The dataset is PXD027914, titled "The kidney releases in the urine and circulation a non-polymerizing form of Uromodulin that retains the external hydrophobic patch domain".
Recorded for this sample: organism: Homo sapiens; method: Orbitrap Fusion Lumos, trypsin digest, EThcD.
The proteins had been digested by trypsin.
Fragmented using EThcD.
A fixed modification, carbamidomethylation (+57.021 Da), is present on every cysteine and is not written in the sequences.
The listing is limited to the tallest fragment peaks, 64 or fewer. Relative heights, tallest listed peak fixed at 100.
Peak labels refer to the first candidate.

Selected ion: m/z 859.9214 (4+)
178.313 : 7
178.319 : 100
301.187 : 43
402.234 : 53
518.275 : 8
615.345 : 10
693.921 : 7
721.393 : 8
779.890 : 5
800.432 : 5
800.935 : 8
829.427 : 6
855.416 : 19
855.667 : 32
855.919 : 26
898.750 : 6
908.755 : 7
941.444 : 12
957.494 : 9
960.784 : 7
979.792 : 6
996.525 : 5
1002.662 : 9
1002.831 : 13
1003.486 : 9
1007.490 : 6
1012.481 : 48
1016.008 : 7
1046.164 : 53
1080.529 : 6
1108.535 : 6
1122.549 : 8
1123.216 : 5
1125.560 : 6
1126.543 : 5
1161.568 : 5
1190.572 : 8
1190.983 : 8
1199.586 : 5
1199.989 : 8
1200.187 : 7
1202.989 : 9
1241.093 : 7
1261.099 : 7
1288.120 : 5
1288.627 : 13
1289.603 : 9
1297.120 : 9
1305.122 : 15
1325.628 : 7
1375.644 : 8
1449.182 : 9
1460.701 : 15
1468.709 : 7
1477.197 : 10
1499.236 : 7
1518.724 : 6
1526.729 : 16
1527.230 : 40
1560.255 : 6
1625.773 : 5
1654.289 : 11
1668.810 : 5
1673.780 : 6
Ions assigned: y3 (301.187); y4 (402.234); y7 (615.345); y24++ (1261.099); z10 (957.494); z27++ (1375.644); z29++ (1460.701); b8 (829.427); b19++ (1007.490); c4 (518.275); c19++ (1016.008); c20++ (1080.529); c22++ (1190.572); c23++ (1241.093); c24++ (1305.122); c28++ (1477.197); c29++ (1526.729); c31++ (1625.773); c32++ (1654.289); prec-H2O++++ (855.416); prec-NH3++++ (855.667); prec-NH3++++ isotope (855.919); c29++ isotope (1527.230)
Call: VICQGITGSQGSFHTQQAIEYGTQMVGGVTPGK
Est. probability: 0.45
Other possibilities: VICQGITGSQGSFHTQQALEYGTQMVGGVTPGK (confidence 0.45)
These differ only by I and L, which have the same mass.
Precursor neutral mass: 3435.656 Da